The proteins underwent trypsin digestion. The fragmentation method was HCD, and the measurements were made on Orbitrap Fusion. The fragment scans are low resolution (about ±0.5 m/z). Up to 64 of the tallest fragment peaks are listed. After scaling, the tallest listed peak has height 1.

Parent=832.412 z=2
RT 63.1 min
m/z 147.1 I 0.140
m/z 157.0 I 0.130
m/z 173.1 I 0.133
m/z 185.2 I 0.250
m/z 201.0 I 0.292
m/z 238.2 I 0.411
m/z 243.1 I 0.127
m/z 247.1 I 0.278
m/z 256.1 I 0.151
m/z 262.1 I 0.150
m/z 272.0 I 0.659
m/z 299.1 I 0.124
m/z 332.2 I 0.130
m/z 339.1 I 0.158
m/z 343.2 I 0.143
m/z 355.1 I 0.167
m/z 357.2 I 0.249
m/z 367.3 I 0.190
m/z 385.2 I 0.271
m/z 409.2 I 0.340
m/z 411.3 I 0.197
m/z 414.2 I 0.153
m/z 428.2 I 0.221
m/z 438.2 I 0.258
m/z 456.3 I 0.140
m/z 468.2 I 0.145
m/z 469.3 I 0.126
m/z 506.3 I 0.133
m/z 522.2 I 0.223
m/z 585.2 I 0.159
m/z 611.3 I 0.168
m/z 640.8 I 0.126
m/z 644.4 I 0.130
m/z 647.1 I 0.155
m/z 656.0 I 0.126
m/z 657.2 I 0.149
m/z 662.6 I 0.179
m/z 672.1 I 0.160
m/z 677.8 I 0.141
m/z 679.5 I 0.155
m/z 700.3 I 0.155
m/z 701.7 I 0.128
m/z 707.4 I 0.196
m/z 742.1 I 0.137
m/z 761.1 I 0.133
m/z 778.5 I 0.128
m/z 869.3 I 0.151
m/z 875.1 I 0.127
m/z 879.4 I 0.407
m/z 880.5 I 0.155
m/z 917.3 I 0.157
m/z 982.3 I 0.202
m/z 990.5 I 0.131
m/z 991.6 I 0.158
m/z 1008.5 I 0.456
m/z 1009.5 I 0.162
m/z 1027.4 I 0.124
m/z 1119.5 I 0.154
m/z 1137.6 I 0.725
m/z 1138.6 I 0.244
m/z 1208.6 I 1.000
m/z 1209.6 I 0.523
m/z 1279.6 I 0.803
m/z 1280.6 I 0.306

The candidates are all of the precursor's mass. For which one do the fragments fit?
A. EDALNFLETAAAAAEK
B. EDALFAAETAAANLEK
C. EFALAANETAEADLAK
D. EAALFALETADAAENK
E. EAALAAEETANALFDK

Best fit: E
Count of matched b and y ions: 1 for A, 3 for B, 1 for C, 7 for D and 17 for E.

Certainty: 99%
Peaks accounted for: [(147.1, "y1"), (173.1, "a2"), (201.0, "b2"), (262.1, "y2"), (272.0, "b3"), (357.2, "a4"), (367.3, "b4-H2O"), (385.2, "b4"), (409.2, "y3"), (428.2, "a5"), (438.2, "b5-H2O"), (456.3, "b5"), (522.2, "y4"), (707.4, "y6"), (778.5, "y7"), (879.4, "y8"), (880.5, "y8 iso1"), (1008.5, "y9"), (1009.5, "y9 iso1"), (1119.5, "y10-H2O"), (1137.6, "y10"), (1138.6, "y10 iso1"), (1208.6, "y11"), (1209.6, "y11 iso1"), (1279.6, "y12"), (1280.6, "y12 iso1")]